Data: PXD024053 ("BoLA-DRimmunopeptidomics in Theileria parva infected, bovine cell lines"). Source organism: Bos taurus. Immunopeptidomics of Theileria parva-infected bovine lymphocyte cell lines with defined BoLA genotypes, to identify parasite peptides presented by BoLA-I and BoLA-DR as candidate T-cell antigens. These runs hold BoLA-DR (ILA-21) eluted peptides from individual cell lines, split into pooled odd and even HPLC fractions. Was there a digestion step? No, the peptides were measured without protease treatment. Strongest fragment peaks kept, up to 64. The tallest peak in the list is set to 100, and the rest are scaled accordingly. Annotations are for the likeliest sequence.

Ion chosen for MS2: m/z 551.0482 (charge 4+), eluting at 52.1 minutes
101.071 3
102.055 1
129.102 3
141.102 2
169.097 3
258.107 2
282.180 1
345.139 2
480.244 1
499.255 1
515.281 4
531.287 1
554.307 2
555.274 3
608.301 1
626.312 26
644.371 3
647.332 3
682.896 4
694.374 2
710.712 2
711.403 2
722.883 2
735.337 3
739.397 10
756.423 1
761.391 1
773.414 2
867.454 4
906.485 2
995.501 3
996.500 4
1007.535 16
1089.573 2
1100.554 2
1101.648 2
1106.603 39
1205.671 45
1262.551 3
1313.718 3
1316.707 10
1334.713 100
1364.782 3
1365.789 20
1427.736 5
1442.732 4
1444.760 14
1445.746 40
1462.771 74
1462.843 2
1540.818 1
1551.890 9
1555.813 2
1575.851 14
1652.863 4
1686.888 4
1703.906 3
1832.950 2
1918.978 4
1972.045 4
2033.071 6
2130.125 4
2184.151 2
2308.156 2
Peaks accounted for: y7 = 906.485; y8 +T = 1007.535; y9 +V = 1106.603; y10 +V = 1205.671; y11 +E = 1334.713; y12 +Q = 1462.771; y13 +I = 1575.851; y14 +Q = 1703.906; y15 +E = 1832.950; y17 +IS = 2033.071; y18 +P = 2130.125; y18+++ = 710.712; b2 +AP = 169.097; b3 +I = 282.180; b6 +SEQ = 626.312; b7 +I = 739.397; b8 +Q = 867.454; b9 +E = 996.500; y9-NH3 = 1089.573; y11-H2O = 1316.707; y12-H2O = 1444.760; y12-NH3 = 1445.746; y12-H2O++ = 722.883; y14-NH3 = 1686.888; b5-H2O = 480.244; b6-H2O = 608.301; a2 = 141.102; a7 = 711.403; int. EQ = 258.107; int. SEQ = 345.139; int. PISEQ = 555.274; imm(Q) = 101.071; imm(E) = 102.055
Best hit: APISEQIQEVVTFREKNRG - 0.99
Modified residues: none
Molecular formula: C95H157N29O31
Calculated mass: 2200.1600 Da
Protein match: Adenylyl cyclase-associated protein 1 (CAP1, Q3SYV4)
Species: Bos taurus
Measured neutral mass: 2200.164 Da